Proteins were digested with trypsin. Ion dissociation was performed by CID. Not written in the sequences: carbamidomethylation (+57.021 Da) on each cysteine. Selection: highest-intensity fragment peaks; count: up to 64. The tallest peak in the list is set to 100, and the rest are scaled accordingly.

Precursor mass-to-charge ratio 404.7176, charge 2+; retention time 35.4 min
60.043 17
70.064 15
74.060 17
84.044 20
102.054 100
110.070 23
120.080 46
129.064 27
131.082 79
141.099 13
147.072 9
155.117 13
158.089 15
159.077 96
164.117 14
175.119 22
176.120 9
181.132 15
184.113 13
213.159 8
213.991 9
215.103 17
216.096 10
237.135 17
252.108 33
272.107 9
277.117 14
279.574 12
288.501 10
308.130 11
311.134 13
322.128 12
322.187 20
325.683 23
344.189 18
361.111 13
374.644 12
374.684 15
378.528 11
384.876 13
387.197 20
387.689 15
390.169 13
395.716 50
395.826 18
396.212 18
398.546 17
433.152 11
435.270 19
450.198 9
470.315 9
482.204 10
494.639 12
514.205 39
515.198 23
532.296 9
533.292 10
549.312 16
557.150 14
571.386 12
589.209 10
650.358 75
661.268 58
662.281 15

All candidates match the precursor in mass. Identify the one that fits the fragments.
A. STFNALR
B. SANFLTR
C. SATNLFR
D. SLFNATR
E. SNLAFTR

Result: C, SATNLFR. Count of matched b and y ions: 2 for A, 4 for B, 7 for C, 1 for D and 1 for E.

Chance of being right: 0.99
Assignments: 159.077 is b2, 131.082 is a2, 650.358 is y5, 395.716 is precursor-H2O(2+), 120.080 is imm F, 325.683 is y5(2+), 175.119 is y1, 322.187 is y2, 435.270 is y3, 60.043 is a1, 74.060 is imm T, 549.312 is y4